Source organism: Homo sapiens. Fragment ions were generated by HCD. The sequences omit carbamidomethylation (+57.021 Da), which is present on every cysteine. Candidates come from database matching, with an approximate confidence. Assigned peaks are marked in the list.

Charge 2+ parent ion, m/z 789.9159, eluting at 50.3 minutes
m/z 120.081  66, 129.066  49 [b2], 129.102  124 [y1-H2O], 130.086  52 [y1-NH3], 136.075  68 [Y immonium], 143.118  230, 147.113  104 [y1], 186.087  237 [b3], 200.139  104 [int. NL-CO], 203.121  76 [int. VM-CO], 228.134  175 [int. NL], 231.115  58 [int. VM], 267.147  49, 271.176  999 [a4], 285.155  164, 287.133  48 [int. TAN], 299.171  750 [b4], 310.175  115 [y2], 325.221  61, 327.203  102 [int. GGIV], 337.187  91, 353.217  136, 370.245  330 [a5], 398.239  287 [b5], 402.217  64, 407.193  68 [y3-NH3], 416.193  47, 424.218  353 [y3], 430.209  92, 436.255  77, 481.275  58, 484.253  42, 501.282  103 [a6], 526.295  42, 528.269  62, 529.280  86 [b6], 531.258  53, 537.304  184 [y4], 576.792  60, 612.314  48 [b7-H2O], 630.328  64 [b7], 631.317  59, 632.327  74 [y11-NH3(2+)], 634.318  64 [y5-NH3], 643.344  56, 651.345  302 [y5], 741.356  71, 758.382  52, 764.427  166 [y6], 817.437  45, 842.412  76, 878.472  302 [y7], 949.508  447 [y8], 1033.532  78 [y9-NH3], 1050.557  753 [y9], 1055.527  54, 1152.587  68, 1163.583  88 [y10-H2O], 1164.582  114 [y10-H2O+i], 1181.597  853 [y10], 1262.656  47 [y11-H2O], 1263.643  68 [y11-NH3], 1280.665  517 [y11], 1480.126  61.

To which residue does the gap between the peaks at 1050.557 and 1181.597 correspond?
The spacing of 131.040 matches methionine (M), whose residue mass is 131.040.

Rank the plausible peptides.
AGGIVMTANLNINYK - 0.99

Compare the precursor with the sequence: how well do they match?
Using the theoretical m/z of 789.9191, one obtains an error of -4.0 ppm.

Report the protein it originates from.
Acyl-coenzyme A thioesterase THEM4 (THEM4, Q5T1C6), residues 171 to 185.

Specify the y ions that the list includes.
y1, y2, y3, y4, y5, y6, y7, y8, y9, y10 and y11.